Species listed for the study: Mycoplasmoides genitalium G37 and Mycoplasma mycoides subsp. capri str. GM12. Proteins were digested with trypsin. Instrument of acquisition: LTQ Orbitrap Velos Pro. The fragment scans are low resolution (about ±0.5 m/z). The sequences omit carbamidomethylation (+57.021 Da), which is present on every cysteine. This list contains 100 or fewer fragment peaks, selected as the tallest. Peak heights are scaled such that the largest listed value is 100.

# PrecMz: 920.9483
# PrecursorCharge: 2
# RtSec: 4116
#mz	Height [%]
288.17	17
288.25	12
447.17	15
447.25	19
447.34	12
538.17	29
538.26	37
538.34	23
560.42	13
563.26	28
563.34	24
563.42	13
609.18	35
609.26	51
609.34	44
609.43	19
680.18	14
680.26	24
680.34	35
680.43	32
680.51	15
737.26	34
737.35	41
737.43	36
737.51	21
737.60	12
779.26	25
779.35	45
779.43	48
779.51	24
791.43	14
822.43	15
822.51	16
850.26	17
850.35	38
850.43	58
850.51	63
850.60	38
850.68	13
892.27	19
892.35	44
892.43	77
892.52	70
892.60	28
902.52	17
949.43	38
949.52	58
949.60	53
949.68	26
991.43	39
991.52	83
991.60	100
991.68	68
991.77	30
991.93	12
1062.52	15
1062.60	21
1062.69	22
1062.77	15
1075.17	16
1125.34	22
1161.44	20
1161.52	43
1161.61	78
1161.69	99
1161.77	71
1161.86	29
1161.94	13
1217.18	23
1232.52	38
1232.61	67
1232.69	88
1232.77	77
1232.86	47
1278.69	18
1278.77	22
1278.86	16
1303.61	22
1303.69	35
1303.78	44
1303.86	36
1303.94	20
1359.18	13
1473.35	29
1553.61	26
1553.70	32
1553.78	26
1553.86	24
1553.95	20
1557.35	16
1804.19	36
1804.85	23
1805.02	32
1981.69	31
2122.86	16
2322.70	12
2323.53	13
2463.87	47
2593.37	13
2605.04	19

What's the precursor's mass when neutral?
Computed: 1839.882 Da. Method: (m/z − 1.00728) × 2.

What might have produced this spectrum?
(-17.03)-QTSTHAAGIVLTDCDLR 99%

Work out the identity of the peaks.
mz,ion
288.17,y2
538.26,b5
563.26,y4
609.26,b6
680.34,b7
737.35,b8
779.43,y6
822.51,a9
850.51,b9
892.43,y7
949.52,b10
991.60,y8
1062.69,b11
1161.69,y10
1232.69,y11
1278.77,b13
1303.78,y12
1553.70,b15

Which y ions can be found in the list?
y2, y4, y6, y7, y8, y10, y11 and y12.

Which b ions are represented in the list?
b5, b6, b7, b8, b9, b10, b11, b13 and b15.